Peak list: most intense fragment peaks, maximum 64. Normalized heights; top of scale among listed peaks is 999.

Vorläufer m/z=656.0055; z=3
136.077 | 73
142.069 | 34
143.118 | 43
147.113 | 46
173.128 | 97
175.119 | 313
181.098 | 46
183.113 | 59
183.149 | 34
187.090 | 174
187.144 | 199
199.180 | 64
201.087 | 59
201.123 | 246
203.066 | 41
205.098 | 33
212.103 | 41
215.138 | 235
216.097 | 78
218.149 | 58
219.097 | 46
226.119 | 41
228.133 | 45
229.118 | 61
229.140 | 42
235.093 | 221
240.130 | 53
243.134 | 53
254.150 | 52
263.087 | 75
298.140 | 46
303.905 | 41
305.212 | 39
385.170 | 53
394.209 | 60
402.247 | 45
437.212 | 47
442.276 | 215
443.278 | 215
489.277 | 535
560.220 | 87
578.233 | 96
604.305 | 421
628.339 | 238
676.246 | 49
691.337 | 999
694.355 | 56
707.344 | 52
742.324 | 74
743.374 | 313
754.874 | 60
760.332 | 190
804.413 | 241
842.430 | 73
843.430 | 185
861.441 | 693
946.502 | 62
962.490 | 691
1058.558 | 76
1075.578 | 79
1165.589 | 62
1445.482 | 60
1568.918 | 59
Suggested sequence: MMDTVISLLTGLSDSQVR, very high, 99%
Mods: none; Elemental formula: C82H144N22O29S2; Calculated monoisotopic mass: 1964.9911 Da; Precursor mass error: +1.8 ppm; Cleavages seen: 11 of 17; Measured neutral mass: 1964.995 Da; Residues whose order the peaks leave open: D3-V5, I6-L8, Q16-V17
Fragment assignments:
mz,ion
173.128,int(TV-CO)
175.119,y1
183.113,int(TV-H2O)
187.144,int(LT-CO)
201.123,int(TV)
203.066,int(SD)
215.138,int(LT)
216.097,int(SQ)
228.133,int(QV)
235.093,a2
263.087,b2
402.247,y3
489.277,y4
560.220,b5-H2O
578.233,b5
604.305,y5
691.337,y6
760.332,b7-H2O
804.413,y7
843.430,y8-H2O
861.441,y8
962.490,y9
1058.558,y10-NH3
1075.578,y10

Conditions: Organism of origin: Homo sapiens. The data were collected using HCD fragmentation.